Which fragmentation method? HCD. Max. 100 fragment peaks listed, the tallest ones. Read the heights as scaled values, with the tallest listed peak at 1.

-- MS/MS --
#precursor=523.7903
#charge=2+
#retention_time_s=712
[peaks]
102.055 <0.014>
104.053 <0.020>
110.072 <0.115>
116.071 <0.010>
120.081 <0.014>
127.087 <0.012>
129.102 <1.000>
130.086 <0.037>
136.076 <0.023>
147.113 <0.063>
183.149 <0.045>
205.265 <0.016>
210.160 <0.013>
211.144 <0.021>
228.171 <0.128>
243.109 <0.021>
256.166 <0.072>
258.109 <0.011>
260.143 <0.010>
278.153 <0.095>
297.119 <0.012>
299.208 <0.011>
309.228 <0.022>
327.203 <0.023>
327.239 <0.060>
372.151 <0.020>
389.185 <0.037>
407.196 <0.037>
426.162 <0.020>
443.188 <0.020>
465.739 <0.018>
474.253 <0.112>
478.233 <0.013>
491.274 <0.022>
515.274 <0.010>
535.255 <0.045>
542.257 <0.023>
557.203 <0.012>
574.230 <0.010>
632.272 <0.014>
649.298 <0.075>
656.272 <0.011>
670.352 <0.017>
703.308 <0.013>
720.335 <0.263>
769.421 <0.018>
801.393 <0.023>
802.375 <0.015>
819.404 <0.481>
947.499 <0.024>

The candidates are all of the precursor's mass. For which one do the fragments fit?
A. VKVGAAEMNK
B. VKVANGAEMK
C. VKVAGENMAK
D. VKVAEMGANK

B, that is, VKVANGAEMK.

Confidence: secure
Interpreted peaks:
102.055: E immonium
104.053: M immonium
129.102: y1-H2O+
130.086: y1-NH3+
147.113: y1+
210.160: b2-H2O+
211.144: b2-NH3+
228.171: b2+
243.109: int ANG
258.109: int GAE
260.143: y2-H2O+
278.153: y2+
299.208: int KVA
309.228: b3-H2O+
327.239: b3+
372.151: int NGAE
389.185: y3-H2O+
407.196: y3+
465.739: y9-NH3++
474.253: y9++
478.233: y4+
515.274: precursor-NH3++
535.255: y5+
632.272: y6-NH3+
649.298: y6+
703.308: y7-NH3+
720.335: y7+
769.421: b8+
801.393: y8-H2O+
802.375: y8-NH3+
819.404: y8+
947.499: y9+